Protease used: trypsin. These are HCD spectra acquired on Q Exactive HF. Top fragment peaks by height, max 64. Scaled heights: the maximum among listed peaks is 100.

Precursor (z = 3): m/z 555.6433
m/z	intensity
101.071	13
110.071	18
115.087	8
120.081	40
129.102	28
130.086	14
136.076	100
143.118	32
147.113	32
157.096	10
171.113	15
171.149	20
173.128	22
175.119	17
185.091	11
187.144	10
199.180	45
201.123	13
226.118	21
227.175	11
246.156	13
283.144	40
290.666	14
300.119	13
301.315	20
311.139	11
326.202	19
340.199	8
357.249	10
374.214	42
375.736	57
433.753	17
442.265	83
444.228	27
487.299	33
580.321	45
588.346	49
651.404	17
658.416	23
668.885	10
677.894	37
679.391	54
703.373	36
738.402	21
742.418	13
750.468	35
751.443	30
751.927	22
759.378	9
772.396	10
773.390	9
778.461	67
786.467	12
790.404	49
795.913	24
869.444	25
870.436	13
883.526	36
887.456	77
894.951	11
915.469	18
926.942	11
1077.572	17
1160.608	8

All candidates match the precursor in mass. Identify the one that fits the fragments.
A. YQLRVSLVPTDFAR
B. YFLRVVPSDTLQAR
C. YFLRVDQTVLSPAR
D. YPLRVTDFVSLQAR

Candidate B. The matched b and y ions number 4 for A, 17 for B, 9 for C and 5 for D.

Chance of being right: 0.99
Fragment ions: 175.12 y1; 246.16 y2; 374.21 y3; 487.30 y4; 588.35 y5; 703.37 y6; 790.40 y7; 887.46 y8; 444.23 y8²⁺; 677.89 y12²⁺; 311.14 b2; 580.32 b4; 290.67 b4²⁺; 679.39 b5; 340.20 b5²⁺; 778.46 b6; 1077.57 b9; 772.40 y7-H2O; 869.44 y8-H2O; 870.44 y8-NH3; 668.89 y12-H2O²⁺; 742.42 y13-H2O²⁺; 1160.61 b10-H2O; 283.14 a2; 750.47 a6; 157.10 PS-CO internal; 185.09 PS internal; 300.12 PSD internal; 101.07 Imm-Q; 120.08 Imm-F; 136.08 Imm-Y